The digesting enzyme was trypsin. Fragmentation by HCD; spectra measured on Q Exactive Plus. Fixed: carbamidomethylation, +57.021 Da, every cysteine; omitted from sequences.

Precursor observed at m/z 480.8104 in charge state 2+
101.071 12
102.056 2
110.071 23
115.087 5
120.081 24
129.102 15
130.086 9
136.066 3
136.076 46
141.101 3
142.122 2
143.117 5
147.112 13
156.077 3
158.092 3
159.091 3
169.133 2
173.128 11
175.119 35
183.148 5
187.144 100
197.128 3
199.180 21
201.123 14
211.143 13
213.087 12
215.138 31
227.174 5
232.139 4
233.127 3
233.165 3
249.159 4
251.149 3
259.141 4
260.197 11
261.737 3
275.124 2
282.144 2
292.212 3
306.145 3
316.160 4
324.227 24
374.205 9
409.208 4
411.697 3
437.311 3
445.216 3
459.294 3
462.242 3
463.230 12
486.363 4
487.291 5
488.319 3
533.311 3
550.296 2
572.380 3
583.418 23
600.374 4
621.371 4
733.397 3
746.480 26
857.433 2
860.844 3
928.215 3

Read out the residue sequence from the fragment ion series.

A precursor at m/z 480.8104 with charge 2+ means a neutral mass of 959.606 Da.

Beginning at water plus a proton (19.018), read the y ions from the C-terminus:
y1 147.112: +128.094 = K
y2 260.197: +113.085 = L/I
y4 486.363: +226.166 = a gap consistent with L/I + L/I
y5 583.418: +97.055 = P
y6 746.480: +163.062 = Y
Remaining mass between the last y ion and MH+: 214.13 = a gap that fits L/I + T (order open)

Result: [214.13 Da]YP[226.166 Da]LK, incomplete where a mass is shown. L stands for leucine or isoleucine, which have the same mass.

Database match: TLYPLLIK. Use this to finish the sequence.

The gap of 214.13 is TL, calculated 214.132.
The gap of 226.166 is LL, calculated 226.168.
Calculated mass 959.606 Da; observed 959.606 Da.

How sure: good, 95%
Annotation: 147.112: y1 | 260.197: y2 | 486.363: y4 | 583.418: y5 | 292.212: y5 2+ | 746.480: y6 | 215.138: b2 | 129.102: y1-H2O | 130.086: y1-NH3 | 197.128: b2-H2O | 187.144: a2 | 183.148: internal-PL-CO | 199.180: internal-LL-CO | 211.143: internal-PL | 227.174: internal-LL | 324.227: internal-PLL | 374.205: internal-LYP | 437.311: internal-PLLI | 487.291: internal-LYPL | 136.076: imm. Y